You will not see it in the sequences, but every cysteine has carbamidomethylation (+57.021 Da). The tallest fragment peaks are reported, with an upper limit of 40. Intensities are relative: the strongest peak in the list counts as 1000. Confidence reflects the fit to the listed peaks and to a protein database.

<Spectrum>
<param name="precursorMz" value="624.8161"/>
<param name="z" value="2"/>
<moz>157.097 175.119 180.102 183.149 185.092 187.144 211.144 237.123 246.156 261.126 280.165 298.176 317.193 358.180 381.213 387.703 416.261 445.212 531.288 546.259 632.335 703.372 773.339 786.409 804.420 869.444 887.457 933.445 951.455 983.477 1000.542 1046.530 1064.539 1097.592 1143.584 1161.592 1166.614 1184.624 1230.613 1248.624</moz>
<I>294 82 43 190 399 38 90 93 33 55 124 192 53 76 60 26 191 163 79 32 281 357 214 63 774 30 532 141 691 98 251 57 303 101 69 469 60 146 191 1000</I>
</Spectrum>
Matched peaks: [(175.12, "y1 +R"), (246.16, "y2 +A"), (317.19, "y3 +A"), (416.26, "y4 +V"), (531.29, "y5 +D"), (632.34, "y6 +T"), (703.37, "y7 +A"), (804.42, "y8 +T"), (951.46, "y9 +M[Oxidation]"), (1064.54, "y10 +I"), (1161.59, "y11 +P"), (185.09, "b2 +SP"), (298.18, "b3 +I"), (445.21, "b4 +M[Oxidation]"), (546.26, "b5 +T"), (786.41, "y8-H2O"), (887.46, "y9-CH4SO"), (933.45, "y9-H2O"), (1000.54, "y10-CH4SO"), (1046.53, "y10-H2O"), (1097.59, "y11-CH4SO"), (1143.58, "y11-H2O"), (280.17, "b3-H2O"), (381.21, "b4-CH4SO"), (157.10, "a2"), (1248.62, "parent"), (183.15, "internal PI-CO"), (211.14, "internal PI"), (261.13, "internal IM[Oxidation]"), (358.18, "internal PIM[Oxidation]")]
ID: SPIM[Oxidation]TATDVAAR, probability 99%
PTMs: oxidation on M4 | Formula: C51H89N15O19S | Theoretical neutral mass: 1247.6180 Da | Bonds covered: 11 of 11 | Measured neutral mass: 1247.618 Da | Residues whose order the peaks leave open: none

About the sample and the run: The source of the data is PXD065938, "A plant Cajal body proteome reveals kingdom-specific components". Taxon: Nicotiana benthamiana. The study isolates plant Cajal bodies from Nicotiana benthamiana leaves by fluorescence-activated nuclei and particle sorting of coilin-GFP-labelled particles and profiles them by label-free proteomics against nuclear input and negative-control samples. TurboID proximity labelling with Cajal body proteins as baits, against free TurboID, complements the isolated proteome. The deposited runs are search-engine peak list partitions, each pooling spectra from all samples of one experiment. Experimental condition: material: leaf nuclear fractions and isolated Cajal bodies; extract: fluorescence-activated sorted nuclei and particles, crosslink reversed; method: label-free, Orbitrap Exploris 480, top20 HCD; pooled peak list. Enzyme: trypsin. These are deconvoluted peaks, so an ion of higher charge, the precursor included, can appear at its 1+ m/z.